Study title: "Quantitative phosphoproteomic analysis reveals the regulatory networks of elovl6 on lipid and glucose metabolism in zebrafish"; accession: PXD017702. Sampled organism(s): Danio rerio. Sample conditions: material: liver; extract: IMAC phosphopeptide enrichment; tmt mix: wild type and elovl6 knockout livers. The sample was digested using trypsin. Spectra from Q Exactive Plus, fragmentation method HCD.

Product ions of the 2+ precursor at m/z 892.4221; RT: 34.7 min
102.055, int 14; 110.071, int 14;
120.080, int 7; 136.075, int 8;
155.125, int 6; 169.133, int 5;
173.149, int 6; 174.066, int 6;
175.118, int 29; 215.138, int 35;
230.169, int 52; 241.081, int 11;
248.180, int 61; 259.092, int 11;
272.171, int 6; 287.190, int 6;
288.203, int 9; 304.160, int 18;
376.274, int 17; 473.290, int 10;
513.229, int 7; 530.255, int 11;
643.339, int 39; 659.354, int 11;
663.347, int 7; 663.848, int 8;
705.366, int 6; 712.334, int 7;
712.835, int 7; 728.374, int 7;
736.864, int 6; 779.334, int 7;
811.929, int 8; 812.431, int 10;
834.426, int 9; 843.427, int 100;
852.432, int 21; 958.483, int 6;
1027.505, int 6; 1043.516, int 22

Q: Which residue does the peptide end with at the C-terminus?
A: R (arginine).

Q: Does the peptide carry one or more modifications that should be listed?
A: Yes. Modification list: a TMT 6/10/11-plex tag on the N-terminus and phosphorylation on S6.

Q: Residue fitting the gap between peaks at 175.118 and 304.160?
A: The spacing of 129.042 matches glutamate (E), whose residue mass is 129.043.

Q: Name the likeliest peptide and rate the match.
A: (tmt)-GLGSDS(ph)ISDLPEER
Conf.: probable, 95%

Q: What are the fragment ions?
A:
- y1, 175.118
- y2, 304.160
- y4, 530.255
- y5, 643.339
- y8, 958.483
- b1, 287.190
- b5, 659.354
- y4-NH3, 513.229
- y9-H3PO4, 1027.505
- b6-H3PO4, 728.374
- b9-H3PO4, 1043.516
- prec-H3PO4++, 843.427
- int EE-H2O, 241.081
- int EE, 259.092
- imm E, 102.055
- intact tag, 230.169